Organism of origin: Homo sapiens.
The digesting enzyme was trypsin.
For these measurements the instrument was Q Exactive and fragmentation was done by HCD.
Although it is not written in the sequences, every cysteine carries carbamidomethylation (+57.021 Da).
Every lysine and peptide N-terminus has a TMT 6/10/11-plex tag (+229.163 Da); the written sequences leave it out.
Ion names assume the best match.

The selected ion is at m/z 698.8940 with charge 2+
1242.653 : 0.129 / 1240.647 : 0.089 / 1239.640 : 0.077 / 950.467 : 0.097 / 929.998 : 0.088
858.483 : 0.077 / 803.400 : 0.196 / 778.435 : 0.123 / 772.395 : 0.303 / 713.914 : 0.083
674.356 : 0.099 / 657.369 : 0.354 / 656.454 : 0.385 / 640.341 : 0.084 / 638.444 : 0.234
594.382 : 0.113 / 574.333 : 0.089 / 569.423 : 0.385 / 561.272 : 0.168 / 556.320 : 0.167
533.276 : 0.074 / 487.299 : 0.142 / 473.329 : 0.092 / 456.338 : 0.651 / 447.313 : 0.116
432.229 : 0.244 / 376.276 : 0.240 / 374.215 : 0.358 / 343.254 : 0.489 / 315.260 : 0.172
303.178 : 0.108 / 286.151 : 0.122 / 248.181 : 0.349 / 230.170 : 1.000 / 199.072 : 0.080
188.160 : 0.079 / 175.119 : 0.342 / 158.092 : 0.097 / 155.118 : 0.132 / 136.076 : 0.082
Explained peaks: [(230.170, "cleaved tag"), (376.276, "y1"), (432.229, "b2"), (447.313, "y2"), (533.276, "a3"), (561.272, "b3"), (594.382, "y3"), (674.356, "b4"), (803.400, "b5"), (950.467, "b6")]
Top candidate: SDELEFAK
Reliability: high, 90%
Precursor mass error: +5.9 ppm
Source protein: Frizzled-6 (FZD6, O60353)
Protein positions: 192-199
Measured neutral mass: 1395.773 Da
Order taken from the database: S1-D2